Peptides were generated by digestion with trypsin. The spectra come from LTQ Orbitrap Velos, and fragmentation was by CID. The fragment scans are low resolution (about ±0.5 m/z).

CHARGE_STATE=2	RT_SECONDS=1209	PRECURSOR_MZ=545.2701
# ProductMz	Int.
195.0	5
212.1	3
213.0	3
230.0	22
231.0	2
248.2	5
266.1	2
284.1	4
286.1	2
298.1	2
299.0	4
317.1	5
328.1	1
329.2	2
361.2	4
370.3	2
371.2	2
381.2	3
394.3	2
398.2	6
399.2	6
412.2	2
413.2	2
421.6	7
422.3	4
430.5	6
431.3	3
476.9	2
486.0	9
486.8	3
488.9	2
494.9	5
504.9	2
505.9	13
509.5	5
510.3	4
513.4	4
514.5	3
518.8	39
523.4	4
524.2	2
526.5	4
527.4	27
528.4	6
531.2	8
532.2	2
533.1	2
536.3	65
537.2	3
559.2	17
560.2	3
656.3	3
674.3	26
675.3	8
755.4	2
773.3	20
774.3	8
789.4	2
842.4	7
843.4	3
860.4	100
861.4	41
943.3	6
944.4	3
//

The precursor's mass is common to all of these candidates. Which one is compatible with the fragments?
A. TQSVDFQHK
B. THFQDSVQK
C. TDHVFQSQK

Candidate A, TQSVDFQHK.

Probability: 0.99
What each peak is: 284.1 [y2], 412.2 [y3], 559.2 [y4], 674.3 [y5], 773.3 [y6], 860.4 [y7], 230.0 [b2], 317.1 [b3], 531.2 [b5], 943.3 [b8], 266.1 [y2-H2O], 656.3 [y5-H2O], 842.4 [y7-H2O], 486.0 [y8-H2O++], 212.1 [b2-H2O], 299.0 [b3-H2O], 398.2 [b4-H2O], 536.3 [precursor-H2O++], 532.2 [b5 13C], 560.2 [y4 13C], 675.3 [y5 13C], 774.3 [y6 13C], 861.4 [y7 13C], 944.4 [b8 13C]